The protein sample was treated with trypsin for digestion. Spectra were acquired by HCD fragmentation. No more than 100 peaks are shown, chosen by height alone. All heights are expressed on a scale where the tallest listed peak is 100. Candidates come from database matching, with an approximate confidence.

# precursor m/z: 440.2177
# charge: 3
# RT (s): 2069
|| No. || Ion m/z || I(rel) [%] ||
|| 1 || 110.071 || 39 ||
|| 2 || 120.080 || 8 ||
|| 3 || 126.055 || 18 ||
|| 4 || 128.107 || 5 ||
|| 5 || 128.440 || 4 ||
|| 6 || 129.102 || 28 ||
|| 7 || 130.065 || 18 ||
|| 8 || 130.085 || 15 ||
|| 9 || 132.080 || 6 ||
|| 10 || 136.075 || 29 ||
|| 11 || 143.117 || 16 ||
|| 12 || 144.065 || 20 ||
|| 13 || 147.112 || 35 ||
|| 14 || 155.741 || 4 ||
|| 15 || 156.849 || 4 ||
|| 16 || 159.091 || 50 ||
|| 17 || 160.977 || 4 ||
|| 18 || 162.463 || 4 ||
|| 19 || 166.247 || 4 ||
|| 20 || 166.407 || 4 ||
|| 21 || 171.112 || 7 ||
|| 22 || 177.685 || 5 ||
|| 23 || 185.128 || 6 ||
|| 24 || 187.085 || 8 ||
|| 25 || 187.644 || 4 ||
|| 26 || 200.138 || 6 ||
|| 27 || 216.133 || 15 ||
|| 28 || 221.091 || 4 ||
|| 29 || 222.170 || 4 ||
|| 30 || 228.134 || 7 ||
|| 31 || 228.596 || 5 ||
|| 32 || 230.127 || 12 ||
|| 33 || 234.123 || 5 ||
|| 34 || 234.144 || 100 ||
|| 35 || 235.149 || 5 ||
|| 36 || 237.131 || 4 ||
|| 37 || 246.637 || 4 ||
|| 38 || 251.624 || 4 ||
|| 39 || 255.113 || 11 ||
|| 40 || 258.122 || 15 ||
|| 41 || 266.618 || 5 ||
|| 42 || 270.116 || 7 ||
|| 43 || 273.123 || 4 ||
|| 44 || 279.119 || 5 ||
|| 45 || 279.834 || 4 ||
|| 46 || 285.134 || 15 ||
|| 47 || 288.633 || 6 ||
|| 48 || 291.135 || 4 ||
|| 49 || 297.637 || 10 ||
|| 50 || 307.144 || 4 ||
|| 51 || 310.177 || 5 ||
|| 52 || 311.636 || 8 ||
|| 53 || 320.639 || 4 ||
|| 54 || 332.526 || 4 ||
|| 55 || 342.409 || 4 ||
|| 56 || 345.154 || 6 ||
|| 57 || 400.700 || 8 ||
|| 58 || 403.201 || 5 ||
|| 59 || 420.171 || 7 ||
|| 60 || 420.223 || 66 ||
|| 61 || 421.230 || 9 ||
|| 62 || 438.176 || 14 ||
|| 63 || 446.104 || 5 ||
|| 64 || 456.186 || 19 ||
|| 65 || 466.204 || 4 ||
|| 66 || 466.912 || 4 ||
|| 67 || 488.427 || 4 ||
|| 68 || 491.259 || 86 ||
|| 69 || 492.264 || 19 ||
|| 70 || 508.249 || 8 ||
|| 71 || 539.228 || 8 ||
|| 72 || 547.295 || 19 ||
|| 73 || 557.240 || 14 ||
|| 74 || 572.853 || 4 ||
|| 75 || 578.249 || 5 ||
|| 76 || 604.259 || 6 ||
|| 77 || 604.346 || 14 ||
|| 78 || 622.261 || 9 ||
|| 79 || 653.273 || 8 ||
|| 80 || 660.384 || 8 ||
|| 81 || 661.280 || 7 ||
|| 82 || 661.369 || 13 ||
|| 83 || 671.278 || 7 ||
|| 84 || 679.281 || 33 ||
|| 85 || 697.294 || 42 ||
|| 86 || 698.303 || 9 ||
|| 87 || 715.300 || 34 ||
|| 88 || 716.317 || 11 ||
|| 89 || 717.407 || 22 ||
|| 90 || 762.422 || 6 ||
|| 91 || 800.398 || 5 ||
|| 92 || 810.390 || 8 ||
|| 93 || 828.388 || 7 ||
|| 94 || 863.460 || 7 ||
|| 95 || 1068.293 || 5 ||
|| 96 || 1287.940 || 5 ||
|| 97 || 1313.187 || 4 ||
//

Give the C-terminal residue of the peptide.
It is lysine (K).

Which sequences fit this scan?
[Acetyl]-EFHTTGLAWSK
Certainty: 0.99

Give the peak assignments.
234.144 y2, 491.259 y4, 420.223 y3, 159.091 immonium W, 697.294 b6-H2O, 110.071 immonium H, 147.112 y1, 715.300 b6, 129.102 y1-H2O, 144.065 a1, 456.186 b3, 492.264 y4 13C, 143.117 internal GL-CO, 130.085 y1-NH3, 216.133 y2-H2O, 285.134 internal FH, 258.122 internal AW, 557.240 b4, 604.346 y5, 438.176 b3-H2O, 661.369 y6, 230.127 internal AW-CO, 421.230 y3 13C, 698.303 b6-H2O 13C, 120.080 immonium F, 539.228 b4-H2O, 810.390 b7-H2O, 171.112 internal GL, 828.388 b7, 863.460 y8, 270.116 b4-H2O(2+), 762.422 y7, 345.154 internal AWS, 185.128 internal LA, 228.596 b3(2+), 403.201 y3-NH3, 279.119 b4(2+), 235.149 y2 13C, 237.131 y4-H2O(2+), 320.639 b5-H2O(2+), 291.135 a2

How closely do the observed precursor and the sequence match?
Since the calculated m/z is 440.2191, the error works out to -3.1 ppm.

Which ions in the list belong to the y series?
y1, y2, y3, y4, y5, y6, y7 and y8.

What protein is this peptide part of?
Adenylyl cyclase-associated protein 1 (CAP1, Q01518), residues 199 to 209.

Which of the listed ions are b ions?
b3, b4, b6 and b7.